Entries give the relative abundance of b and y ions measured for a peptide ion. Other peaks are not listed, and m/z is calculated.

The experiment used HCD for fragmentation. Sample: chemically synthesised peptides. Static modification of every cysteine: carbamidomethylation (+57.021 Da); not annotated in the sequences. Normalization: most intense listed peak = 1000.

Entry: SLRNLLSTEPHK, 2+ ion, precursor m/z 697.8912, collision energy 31
147.113 = 90 (y1)
201.123 = 20 (b2)
284.172 = 160 (y2)
357.224 = 50 (b3)
381.224 = 710 (y3)
443.261 = 20 (b8++)
471.267 = 30 (b4)
507.783 = 20 (b9++)
510.267 = 30 (y4)
584.352 = 50 (b5)
624.838 = 240 (b11++)
654.375 = 20 (y11++)
784.468 = 70 (b7)
811.431 = 40 (y7)
885.515 = 80 (b8)
924.515 = 10 (y8)
1014.558 = 1000 (b9)
1038.558 = 40 (y9)
1111.611 = 90 (b10)
1248.670 = 70 (b11)

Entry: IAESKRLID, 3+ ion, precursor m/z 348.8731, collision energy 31
134.045 = 130 (y1)
185.128 = 60 (b2)
247.129 = 70 (y2)
322.708 = 40 (y5++)
343.203 = 70 (b6++)
366.224 = 480 (y6++)
399.745 = 100 (b7++)
430.745 = 130 (y7++)
466.264 = 810 (y8++)
516.314 = 200 (y4)
644.409 = 170 (y5)
685.399 = 60 (b6)
731.441 = 1000 (y6)
798.483 = 30 (b7)
860.484 = 90 (y7)

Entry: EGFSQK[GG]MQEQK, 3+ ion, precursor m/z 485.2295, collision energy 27
147.113 = 240 (y1)
187.071 = 60 (b2)
275.171 = 200 (y2)
332.160 = 60 (y5++)
404.214 = 260 (y3)
453.229 = 390 (y6++)
517.258 = 100 (y7++)
525.737 = 70 (b8++)
532.273 = 770 (y4)
560.774 = 390 (y8++)
634.309 = 110 (y9++)
662.819 = 110 (y10++)
663.313 = 1000 (y5)
791.368 = 50 (b6)
905.451 = 120 (y6)

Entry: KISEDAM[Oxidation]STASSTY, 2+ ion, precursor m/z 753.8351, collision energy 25
182.081 = 420 (y1)
242.186 = 80 (b2)
283.129 = 1000 (y2)
329.218 = 50 (b3)
370.161 = 240 (y3)
396.184 = 40 (b7++)
457.193 = 180 (y4)
458.261 = 90 (b4)
490.224 = 90 (b9++)
525.742 = 260 (b10++)
528.230 = 130 (y5)
569.258 = 390 (b11++)
573.288 = 80 (b5)
612.774 = 60 (b12++)
629.278 = 50 (y6)
644.325 = 100 (b6)
663.298 = 110 (b13++)
716.310 = 120 (y7)
791.360 = 310 (b7)
863.345 = 40 (y8)
878.392 = 130 (b8)
979.440 = 290 (b9)
1050.477 = 660 (b10)
1137.509 = 590 (b11)
1224.541 = 360 (b12)
1265.484 = 20 (y12)
1325.589 = 100 (b13)

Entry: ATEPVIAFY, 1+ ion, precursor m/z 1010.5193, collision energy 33
173.092 = 260 (b2)
182.081 = 60 (y1)
302.135 = 370 (b3)
329.150 = 770 (y2)
399.187 = 510 (b4)
400.187 = 70 (y3)
498.256 = 1000 (b5)
513.271 = 130 (y4)
611.340 = 440 (b6)
612.339 = 30 (y5)
682.377 = 370 (b7)
709.392 = 320 (y6)
829.445 = 70 (b8)

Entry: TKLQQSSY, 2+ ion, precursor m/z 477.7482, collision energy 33
182.081 = 1000 (y1)
230.150 = 270 (b2)
269.113 = 400 (y2)
300.179 = 40 (b5++)
343.234 = 130 (b3)
356.145 = 40 (y3)
471.293 = 100 (b4)
484.204 = 50 (y4)
599.351 = 70 (b5)
686.383 = 60 (b6)
773.415 = 90 (b7)
853.441 = 40 (y7)

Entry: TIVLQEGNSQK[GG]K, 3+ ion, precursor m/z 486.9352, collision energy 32
147.113 = 160 (y1)
215.139 = 1000 (b2)
302.674 = 20 (y4++)
314.207 = 290 (b3)
359.696 = 30 (y5++)
389.251 = 350 (y2)
427.292 = 80 (b4)
452.728 = 30 (y7++)
516.757 = 140 (y8++)
555.350 = 30 (b5)
573.299 = 240 (y9++)
604.341 = 430 (y4)
622.833 = 110 (y10++)
718.384 = 250 (y5)
775.406 = 710 (y6)
904.448 = 840 (y7)
1032.507 = 310 (y8)
1145.591 = 70 (y9)

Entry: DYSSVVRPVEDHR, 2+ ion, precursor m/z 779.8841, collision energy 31
175.119 = 160 (y1)
279.098 = 20 (b2)
312.178 = 1000 (y2)
366.130 = 10 (b3)
427.205 = 20 (y3)
552.230 = 10 (b5)
722.371 = 130 (y12++)
752.369 = 50 (y6)
807.400 = 30 (b7)
1132.563 = 100 (b10)
1247.590 = 660 (b11)
1384.649 = 30 (b12)

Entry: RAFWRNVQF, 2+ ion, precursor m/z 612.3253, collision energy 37
166.086 = 490 (y1)
228.146 = 78 (b2)
281.150 = 59 (b4++)
294.145 = 216 (y2)
359.201 = 765 (b5++)
375.214 = 451 (b3)
416.222 = 627 (b6++)
465.756 = 274 (b7++)
498.756 = 98 (y7++)
529.786 = 412 (b8++)
561.293 = 706 (b4)
663.357 = 157 (y5)
717.394 = 59 (b5)
831.437 = 78 (b6)
849.437 = 569 (y6)
996.505 = 726 (y7)
1067.542 = 1000 (y8)